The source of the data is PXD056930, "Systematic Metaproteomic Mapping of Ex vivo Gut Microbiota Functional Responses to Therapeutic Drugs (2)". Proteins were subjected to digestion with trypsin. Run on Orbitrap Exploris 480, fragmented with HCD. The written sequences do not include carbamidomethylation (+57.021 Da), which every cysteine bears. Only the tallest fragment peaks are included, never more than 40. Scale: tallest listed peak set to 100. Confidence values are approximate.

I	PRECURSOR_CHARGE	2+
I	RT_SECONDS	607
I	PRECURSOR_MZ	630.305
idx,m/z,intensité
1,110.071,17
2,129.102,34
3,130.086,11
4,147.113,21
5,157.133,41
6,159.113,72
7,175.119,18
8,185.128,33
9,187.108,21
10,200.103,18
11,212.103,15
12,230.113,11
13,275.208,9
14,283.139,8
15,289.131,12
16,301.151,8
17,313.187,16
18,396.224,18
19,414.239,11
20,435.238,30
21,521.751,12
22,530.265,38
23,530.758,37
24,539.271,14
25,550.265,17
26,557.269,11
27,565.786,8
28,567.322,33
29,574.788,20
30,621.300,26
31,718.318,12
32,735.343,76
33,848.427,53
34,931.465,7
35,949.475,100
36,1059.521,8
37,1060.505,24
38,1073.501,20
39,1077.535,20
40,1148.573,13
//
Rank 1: SVSTDTHFTHK
Reliability: less likely
Labelled peaks: 159.113 = a2; 129.102 = y1-H2O; 621.300 = precursor-H2O++; 187.108 = b2; 147.113 = y1; 1073.501 = y9; 110.071 = H immonium; 130.086 = y1-NH3